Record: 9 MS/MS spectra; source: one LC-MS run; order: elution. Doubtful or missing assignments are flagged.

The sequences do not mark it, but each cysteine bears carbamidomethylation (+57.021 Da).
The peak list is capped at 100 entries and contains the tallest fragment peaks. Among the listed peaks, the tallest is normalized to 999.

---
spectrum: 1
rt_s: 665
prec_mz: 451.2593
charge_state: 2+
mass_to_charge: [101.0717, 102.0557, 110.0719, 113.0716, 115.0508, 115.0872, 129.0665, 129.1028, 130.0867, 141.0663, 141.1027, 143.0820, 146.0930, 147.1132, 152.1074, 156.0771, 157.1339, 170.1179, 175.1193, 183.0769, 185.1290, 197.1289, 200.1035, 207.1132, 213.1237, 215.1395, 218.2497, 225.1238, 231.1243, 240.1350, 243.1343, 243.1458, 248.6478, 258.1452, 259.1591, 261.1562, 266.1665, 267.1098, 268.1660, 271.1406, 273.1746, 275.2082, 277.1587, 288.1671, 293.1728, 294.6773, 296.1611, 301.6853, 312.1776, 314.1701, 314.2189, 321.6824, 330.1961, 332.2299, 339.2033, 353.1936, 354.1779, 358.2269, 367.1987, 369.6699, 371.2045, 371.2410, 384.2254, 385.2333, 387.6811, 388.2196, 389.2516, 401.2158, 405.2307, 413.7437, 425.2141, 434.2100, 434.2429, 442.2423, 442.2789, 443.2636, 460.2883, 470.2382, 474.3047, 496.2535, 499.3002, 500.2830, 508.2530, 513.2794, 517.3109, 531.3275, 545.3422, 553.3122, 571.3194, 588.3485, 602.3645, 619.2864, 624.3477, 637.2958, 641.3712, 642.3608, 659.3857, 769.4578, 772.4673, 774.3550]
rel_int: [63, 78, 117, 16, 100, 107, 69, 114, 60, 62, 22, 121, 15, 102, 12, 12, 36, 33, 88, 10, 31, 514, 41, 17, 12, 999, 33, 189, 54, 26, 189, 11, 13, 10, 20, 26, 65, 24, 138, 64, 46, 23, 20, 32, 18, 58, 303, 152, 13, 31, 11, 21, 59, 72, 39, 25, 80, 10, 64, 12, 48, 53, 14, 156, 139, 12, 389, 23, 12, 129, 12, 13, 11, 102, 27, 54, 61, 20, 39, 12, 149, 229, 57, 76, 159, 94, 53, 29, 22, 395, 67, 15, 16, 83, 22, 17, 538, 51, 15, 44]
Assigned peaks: [(147.1132, "y1 +K"), (389.2516, "y2 +K(+114.04)"), (517.3109, "y3 +Q"), (588.3485, "y4 +A"), (294.6773, "y4++"), (659.3857, "y5 +A"), (330.1961, "y5++"), (772.4673, "y6 +L"), (243.1343, "b2 +EL"), (314.1701, "b3 +A"), (129.1028, "y1-H2O"), (130.0867, "y1-NH3"), (371.2410, "y2-H2O"), (499.3002, "y3-H2O"), (500.2830, "y3-NH3"), (571.3194, "y4-NH3"), (642.3608, "y5-NH3"), (321.6824, "y5-NH3++"), (225.1238, "b2-H2O"), (296.1611, "b3-H2O"), (367.1987, "b4-H2O"), (102.0557, "a1"), (215.1395, "a2"), (115.0872, "internal AA-CO"), (143.0820, "internal AA"), (157.1339, "internal LA-CO"), (185.1290, "internal LA"), (200.1035, "internal AQ"), (271.1406, "internal AAQ"), (371.2045, "internal QK(+114.04)"), (384.2254, "internal LAAQ"), (442.2423, "internal AQK(+114.04)"), (513.2794, "internal AAQK(+114.04)"), (101.0717, "Q immonium")]
Hits:
#1 ELAAQK(+114.04)K [fairly confident, 95%]
Calculated mass: 900.5029 Da
Error: +1.3 ppm
Share of listed intensity explained: 60%
Protein: AMP deaminase 2 (AMPD2, Q01433)

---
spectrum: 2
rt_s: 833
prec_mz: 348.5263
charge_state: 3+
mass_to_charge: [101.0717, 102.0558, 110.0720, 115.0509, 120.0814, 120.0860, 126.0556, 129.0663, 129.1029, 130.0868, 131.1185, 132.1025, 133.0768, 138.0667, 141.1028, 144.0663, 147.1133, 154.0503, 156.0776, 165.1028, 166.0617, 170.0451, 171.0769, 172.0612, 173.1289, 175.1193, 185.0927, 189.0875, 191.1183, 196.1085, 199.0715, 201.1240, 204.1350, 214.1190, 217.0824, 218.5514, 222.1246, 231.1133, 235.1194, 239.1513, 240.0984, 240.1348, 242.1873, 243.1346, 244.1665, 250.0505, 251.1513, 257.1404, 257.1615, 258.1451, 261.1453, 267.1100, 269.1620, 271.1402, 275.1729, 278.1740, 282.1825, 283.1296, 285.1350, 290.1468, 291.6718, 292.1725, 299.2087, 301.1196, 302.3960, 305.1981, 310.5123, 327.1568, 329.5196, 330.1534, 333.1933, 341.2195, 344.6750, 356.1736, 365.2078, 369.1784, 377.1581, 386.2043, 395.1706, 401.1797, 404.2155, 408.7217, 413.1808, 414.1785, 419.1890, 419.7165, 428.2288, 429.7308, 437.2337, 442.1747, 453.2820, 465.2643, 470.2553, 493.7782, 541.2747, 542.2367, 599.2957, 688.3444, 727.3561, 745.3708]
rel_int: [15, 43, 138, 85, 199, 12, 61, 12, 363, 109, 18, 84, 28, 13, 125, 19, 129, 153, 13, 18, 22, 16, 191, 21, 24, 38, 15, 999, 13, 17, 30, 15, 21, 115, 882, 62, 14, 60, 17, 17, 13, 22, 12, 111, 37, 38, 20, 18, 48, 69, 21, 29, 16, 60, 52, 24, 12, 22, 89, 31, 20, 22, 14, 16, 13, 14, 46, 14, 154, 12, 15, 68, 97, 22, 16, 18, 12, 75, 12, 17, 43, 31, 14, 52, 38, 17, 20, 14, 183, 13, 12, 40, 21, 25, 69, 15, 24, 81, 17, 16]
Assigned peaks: [(147.1133, "y1 +K"), (275.1729, "y2 +Q"), (404.2155, "y3 +E"), (541.2747, "y4 +H"), (271.1402, "y4++"), (688.3444, "y5 +F"), (344.6750, "y5++"), (129.1029, "y1-H2O"), (130.0868, "y1-NH3"), (257.1615, "y2-H2O"), (258.1451, "y2-NH3"), (386.2043, "y3-H2O"), (101.0717, "Q immonium"), (102.0558, "E immonium"), (110.0720, "H immonium"), (120.0814, "F immonium")]
Hits:
#1 LK(+114.04)FHEQK [fairly confident, 90%]
Calculated mass: 1042.5560 Da
Error: +1.0 ppm
Share of listed intensity explained: 25%
Protein: U3 small nucleolar ribonucleoprotein protein IMP3 (IMP3, Q9NV31)

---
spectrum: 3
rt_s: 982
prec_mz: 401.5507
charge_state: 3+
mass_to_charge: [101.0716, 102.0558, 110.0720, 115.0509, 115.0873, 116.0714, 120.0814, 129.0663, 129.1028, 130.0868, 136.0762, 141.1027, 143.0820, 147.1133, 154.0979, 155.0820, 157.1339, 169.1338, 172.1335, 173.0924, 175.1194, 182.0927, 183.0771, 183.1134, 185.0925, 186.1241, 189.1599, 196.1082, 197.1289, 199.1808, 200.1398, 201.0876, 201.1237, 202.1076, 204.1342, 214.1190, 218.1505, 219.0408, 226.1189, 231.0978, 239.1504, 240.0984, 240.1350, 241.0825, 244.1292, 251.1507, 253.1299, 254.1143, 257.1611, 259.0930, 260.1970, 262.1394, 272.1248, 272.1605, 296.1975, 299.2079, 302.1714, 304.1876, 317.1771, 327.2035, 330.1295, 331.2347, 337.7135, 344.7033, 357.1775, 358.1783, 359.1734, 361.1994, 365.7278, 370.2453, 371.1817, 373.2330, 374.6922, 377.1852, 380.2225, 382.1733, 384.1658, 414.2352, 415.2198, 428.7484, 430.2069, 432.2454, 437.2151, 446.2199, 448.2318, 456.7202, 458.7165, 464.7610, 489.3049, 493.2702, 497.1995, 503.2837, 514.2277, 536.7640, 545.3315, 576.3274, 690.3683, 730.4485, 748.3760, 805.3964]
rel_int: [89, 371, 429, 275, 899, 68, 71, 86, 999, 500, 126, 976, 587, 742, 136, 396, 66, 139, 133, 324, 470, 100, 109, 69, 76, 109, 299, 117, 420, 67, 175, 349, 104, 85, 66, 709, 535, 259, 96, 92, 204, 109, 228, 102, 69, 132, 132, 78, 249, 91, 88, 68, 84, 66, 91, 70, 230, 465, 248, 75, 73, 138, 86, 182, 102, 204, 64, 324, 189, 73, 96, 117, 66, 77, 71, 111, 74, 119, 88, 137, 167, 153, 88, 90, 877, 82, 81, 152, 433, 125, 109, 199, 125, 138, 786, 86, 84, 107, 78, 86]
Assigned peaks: [(147.1133, "y1 +K"), (218.1505, "y2 +A"), (331.2347, "y3 +I"), (489.3049, "y5 +SA"), (143.0820, "b2 +AA"), (272.1248, "b3 +E"), (129.1028, "y1-H2O"), (130.0868, "y1-NH3"), (200.1398, "y2-H2O"), (201.1237, "y2-NH3"), (254.1143, "b3-H2O"), (115.0873, "a2"), (244.1292, "a3"), (102.0558, "E immonium")]
Hits:
#1 AAEEAK(+114.04)SAIAK [fairly confident, 85%]
#2 another sequence or form [doubtful, 15%]
Calculated mass: 1201.6303 Da
Error: +0.0 ppm
Share of listed intensity explained: 27%
Protein: Radixin (RDX, P35241)

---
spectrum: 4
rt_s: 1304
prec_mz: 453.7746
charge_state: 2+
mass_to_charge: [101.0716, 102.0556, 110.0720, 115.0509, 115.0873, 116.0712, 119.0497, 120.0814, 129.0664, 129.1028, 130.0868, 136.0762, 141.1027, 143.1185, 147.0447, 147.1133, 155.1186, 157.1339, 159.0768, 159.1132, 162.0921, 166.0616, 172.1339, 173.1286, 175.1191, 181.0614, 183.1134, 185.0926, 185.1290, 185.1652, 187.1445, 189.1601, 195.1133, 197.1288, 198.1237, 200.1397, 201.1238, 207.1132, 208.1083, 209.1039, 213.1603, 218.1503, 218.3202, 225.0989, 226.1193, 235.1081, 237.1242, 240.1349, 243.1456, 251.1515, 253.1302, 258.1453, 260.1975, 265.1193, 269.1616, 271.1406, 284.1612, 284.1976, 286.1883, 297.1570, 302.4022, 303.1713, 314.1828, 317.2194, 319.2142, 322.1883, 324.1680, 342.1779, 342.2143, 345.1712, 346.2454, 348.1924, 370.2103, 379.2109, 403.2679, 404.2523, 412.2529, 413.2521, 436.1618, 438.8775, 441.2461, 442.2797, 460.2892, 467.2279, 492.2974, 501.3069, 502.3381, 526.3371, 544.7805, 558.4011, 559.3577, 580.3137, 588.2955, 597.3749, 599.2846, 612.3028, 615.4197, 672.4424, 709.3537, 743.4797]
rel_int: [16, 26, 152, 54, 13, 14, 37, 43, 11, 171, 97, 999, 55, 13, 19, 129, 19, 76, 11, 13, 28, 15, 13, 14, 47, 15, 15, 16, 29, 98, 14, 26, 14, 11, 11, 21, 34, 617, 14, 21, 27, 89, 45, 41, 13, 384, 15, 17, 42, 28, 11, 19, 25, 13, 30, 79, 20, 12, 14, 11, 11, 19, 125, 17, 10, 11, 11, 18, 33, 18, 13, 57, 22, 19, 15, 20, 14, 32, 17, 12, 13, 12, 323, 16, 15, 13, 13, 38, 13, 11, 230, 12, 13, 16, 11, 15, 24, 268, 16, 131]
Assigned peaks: [(147.1133, "y1 +K"), (218.1503, "y2 +A"), (460.2892, "y3 +K(+114.04)"), (559.3577, "y4 +V"), (672.4424, "y5 +L"), (743.4797, "y6 +A"), (235.1081, "b2 +YA"), (348.1924, "b3 +L"), (129.1028, "y1-H2O"), (130.0868, "y1-NH3"), (200.1397, "y2-H2O"), (201.1238, "y2-NH3"), (442.2797, "y3-H2O"), (207.1132, "a2"), (157.1339, "internal AL-CO"), (185.1290, "internal AL"), (185.1652, "internal LV-CO"), (213.1603, "internal LV"), (284.1976, "internal ALV"), (286.1883, "internal K(+114.04)A-CO"), (314.1828, "internal K(+114.04)A"), (342.2143, "internal VK(+114.04)"), (413.2521, "internal VK(+114.04)A"), (526.3371, "internal ALVK(+114.04)"), (136.0762, "Y immonium")]
Hits:
#1 YALVK(+114.04)AK [fairly confident, 95%]
Calculated mass: 905.5335 Da
Error: +1.3 ppm
Share of listed intensity explained: 71%
Protein: Protein FAM83G (FAM83G, A6ND36)

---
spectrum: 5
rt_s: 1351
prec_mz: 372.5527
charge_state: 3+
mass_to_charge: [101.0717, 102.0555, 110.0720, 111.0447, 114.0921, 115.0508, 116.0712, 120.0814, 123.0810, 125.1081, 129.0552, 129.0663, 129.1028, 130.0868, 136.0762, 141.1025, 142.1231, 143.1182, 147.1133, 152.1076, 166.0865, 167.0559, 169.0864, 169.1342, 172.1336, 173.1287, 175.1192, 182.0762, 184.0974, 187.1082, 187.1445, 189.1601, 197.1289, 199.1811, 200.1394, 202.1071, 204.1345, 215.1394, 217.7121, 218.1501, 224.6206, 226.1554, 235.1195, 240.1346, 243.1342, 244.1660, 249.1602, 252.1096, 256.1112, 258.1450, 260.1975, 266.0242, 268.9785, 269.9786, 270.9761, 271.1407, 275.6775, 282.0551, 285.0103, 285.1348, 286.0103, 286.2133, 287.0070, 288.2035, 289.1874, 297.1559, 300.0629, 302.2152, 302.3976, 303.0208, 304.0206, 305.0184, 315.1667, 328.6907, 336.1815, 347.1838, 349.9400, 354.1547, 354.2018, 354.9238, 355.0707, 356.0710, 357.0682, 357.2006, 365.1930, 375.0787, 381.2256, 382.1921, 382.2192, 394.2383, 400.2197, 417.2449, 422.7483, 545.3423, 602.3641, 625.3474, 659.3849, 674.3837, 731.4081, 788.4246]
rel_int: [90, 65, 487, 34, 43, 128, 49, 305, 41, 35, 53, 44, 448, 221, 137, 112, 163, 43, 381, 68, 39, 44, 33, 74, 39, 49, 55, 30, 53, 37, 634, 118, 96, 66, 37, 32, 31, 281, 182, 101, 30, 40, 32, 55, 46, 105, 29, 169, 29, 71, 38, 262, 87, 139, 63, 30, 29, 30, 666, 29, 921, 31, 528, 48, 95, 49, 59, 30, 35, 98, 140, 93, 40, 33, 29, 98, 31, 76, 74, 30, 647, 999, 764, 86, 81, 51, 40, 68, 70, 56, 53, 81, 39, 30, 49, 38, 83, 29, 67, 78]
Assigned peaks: [(147.1133, "y1 +K"), (218.1501, "y2 +A"), (289.1874, "y3 +A"), (417.2449, "y4 +Q"), (659.3849, "y5 +K(+114.04)"), (788.4246, "y6 +E"), (215.1394, "b2 +LT"), (129.1028, "y1-H2O"), (130.0868, "y1-NH3"), (200.1394, "y2-H2O"), (400.2197, "y4-NH3"), (197.1289, "b2-H2O"), (187.1445, "a2"), (101.0717, "Q immonium"), (102.0555, "E immonium")]
Hits:
#1 LTLEK(+114.04)QAAK [confident, 98%]
Calculated mass: 1114.6346 Da
Error: +1.5 ppm
Share of listed intensity explained: 21%
Protein: Protein piccolo (PCLO, Q9Y6V0)

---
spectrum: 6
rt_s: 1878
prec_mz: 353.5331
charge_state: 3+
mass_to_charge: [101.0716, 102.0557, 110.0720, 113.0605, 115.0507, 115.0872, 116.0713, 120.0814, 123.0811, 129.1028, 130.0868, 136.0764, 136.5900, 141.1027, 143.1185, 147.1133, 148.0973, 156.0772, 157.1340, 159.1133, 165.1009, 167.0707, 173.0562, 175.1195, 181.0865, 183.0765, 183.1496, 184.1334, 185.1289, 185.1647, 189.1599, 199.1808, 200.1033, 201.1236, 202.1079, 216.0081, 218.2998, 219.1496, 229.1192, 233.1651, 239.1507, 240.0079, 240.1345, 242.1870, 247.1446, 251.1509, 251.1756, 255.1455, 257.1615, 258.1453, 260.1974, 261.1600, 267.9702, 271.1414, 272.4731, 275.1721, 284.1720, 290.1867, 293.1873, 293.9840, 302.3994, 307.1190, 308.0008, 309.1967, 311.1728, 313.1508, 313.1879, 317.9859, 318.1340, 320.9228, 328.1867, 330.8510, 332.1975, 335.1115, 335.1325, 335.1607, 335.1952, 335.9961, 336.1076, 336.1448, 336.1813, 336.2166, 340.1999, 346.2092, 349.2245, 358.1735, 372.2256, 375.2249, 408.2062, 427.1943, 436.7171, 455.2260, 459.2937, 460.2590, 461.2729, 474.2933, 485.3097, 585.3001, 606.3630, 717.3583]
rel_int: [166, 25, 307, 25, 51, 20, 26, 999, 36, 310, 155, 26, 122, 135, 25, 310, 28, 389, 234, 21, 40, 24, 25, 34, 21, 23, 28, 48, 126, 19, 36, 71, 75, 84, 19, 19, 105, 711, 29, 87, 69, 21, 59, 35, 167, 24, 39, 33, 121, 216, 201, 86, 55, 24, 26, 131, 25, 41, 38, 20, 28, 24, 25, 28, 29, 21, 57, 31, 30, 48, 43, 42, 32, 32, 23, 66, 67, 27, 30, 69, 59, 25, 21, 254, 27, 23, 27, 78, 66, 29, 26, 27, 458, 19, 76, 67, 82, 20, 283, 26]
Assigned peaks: none made
Hits: unknown

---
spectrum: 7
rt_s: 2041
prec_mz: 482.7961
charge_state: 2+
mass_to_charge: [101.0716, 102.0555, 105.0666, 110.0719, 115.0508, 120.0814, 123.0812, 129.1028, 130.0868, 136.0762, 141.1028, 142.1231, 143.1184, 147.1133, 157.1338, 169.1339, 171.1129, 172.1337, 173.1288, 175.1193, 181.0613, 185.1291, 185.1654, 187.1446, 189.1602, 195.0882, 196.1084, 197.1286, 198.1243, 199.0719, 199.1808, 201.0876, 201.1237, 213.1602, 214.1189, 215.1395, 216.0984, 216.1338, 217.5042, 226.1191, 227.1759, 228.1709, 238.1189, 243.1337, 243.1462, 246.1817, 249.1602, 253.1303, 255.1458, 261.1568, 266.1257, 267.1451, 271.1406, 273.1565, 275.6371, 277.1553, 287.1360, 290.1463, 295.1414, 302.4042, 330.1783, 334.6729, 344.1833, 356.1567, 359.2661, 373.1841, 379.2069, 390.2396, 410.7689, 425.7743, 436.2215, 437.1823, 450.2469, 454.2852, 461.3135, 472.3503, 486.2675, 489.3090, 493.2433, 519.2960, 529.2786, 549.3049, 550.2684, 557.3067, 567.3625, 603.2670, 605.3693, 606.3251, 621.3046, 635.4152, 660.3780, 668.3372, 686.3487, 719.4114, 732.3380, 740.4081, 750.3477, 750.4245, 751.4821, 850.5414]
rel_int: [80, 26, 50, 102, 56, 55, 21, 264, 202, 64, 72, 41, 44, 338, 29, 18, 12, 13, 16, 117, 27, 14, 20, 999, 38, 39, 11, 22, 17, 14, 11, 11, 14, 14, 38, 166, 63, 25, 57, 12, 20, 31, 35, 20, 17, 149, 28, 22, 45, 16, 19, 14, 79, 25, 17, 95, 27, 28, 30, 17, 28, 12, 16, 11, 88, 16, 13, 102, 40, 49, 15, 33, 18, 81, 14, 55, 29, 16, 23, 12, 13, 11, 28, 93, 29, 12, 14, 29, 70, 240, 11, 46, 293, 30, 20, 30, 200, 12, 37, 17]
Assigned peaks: [(147.1133, "y1 +K"), (246.1817, "y2 +V"), (359.2661, "y3 +L"), (472.3503, "y4 +L"), (635.4152, "y5 +Y"), (330.1783, "b2 +SK(+114.04)"), (493.2433, "b3 +Y"), (606.3251, "b4 +L"), (719.4114, "b5 +L"), (129.1028, "y1-H2O"), (130.0868, "y1-NH3"), (228.1709, "y2-H2O"), (390.2396, "internal YLL"), (489.3090, "internal YLLV"), (519.2960, "internal K(+114.04)YL"), (136.0762, "Y immonium")]
Hits:
#1 SK(+114.04)YLLVK [leaning, 75%]
#2 another sequence or form [doubtful, 25%]
Further peaks fit a co-eluting peptide: TIEALM(+15.99)DR, charge 2, m/z 482.74; its peaks: y1 175.1193, b2 215.1395, y2 290.1463, b3 344.1833, y3 437.1823, y4 550.2684, y5 621.3046, y6 750.3477

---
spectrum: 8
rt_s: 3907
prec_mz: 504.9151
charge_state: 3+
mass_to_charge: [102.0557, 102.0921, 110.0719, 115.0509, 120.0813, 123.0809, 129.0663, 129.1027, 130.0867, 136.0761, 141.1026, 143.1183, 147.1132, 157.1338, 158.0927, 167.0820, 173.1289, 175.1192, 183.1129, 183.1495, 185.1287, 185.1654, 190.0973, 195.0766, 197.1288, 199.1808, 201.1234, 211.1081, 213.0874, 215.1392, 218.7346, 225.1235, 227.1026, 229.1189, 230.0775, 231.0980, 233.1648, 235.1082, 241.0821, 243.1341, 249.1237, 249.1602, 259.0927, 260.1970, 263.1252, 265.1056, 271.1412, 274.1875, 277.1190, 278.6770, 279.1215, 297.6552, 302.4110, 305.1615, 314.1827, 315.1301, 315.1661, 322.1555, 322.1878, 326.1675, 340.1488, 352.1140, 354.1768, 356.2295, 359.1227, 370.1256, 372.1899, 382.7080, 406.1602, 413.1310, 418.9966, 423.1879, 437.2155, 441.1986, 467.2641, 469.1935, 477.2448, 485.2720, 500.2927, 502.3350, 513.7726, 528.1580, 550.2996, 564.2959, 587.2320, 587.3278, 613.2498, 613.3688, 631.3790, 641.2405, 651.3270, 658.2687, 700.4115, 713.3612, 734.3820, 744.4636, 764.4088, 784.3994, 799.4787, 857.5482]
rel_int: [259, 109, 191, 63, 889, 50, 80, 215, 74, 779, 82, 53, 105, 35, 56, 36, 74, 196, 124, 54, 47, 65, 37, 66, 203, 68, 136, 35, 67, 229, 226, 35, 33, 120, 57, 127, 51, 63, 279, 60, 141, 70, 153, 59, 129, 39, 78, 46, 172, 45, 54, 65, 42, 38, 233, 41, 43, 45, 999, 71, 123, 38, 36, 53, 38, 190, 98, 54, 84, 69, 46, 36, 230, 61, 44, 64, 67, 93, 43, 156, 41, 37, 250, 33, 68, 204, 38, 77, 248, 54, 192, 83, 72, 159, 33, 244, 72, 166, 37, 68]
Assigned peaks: [(175.1192, "y1 +R"), (322.1878, "y2 +F"), (437.2155, "y3 +D"), (550.2996, "y4 +L"), (713.3612, "y5 +Y"), (784.3994, "y6 +A"), (513.7726, "y7++ +K(+114.04)"), (259.0927, "b2 +EE"), (158.0927, "y1-NH3"), (305.1615, "y2-NH3"), (241.0821, "b2-H2O"), (370.1256, "b3-H2O"), (469.1935, "b4-H2O"), (102.0557, "a1"), (231.0980, "a2"), (201.1234, "internal EV-CO"), (211.1081, "internal EV-H2O"), (229.1189, "internal EV"), (235.1082, "internal AY"), (314.1827, "internal K(+114.04)A"), (477.2448, "internal K(+114.04)AY"), (120.0813, "F immonium"), (136.0761, "Y immonium")]
Hits:
#1 EEEVK(+114.04)AYLDFR [confident, 98%]
Calculated mass: 1511.7256 Da
Error: -1.4 ppm
Share of listed intensity explained: 47%
Protein: Glutathione-specific gamma-glutamylcyclotransferase 2 (CHAC2, Q8WUX2)

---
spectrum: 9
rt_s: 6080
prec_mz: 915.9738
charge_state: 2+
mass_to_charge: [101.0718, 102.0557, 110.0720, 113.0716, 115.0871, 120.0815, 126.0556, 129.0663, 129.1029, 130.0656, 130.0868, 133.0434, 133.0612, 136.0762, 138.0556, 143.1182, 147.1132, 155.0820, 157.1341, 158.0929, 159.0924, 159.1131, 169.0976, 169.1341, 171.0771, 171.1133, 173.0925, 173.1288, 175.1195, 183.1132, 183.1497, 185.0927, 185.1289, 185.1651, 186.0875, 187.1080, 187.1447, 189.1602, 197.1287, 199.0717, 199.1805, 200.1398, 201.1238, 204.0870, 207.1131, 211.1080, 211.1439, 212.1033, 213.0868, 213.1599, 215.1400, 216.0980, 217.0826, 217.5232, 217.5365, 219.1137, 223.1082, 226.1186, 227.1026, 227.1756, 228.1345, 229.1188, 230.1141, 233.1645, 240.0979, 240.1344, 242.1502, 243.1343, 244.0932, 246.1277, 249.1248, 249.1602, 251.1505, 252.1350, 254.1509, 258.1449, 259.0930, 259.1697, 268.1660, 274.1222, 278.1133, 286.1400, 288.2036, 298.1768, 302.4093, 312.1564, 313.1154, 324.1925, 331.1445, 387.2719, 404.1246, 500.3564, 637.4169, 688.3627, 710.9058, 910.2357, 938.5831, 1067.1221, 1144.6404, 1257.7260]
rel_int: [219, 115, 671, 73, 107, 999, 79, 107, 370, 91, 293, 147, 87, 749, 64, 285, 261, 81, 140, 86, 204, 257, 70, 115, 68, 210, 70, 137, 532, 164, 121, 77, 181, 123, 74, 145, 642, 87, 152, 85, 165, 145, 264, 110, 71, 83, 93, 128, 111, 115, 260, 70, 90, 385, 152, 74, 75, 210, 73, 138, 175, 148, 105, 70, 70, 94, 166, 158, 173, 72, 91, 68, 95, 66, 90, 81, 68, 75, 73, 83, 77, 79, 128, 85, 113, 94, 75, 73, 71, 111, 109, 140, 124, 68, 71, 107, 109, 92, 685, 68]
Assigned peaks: [(175.1195, "y1 +R"), (688.3627, "y6"), (1144.6404, "y10"), (1257.7260, "y11 +I"), (171.1133, "b2 +GI"), (286.1400, "b3 +D"), (158.0929, "y1-NH3"), (143.1182, "a2"), (258.1449, "a3"), (101.0718, "Q immonium"), (102.0557, "E immonium"), (120.0815, "F immonium"), (133.0434, "C(cam) immonium")]
Hits:
#1 GIDQCIPLFVEAALER [tentative, 40%]
#2 another sequence or form [tentative, 60%]

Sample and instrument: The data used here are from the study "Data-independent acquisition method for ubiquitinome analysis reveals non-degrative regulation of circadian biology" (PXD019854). Taxon: Homo sapiens. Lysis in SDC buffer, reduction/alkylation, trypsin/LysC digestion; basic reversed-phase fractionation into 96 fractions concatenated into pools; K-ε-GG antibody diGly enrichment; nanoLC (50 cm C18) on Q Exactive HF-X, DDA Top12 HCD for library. Conditions of this sample: strain: U2OS; material: cells; treatment: MG132 (proteasome inhibitor); dose: 10 µM; time: 4 h; medium: DMEM with 10% fetal bovine serum; extract: diGly (K-ε-GG) antibody enrichment; fraction: pool P2. For digestion, trypsin was used. Precursors were fragmented using HCD.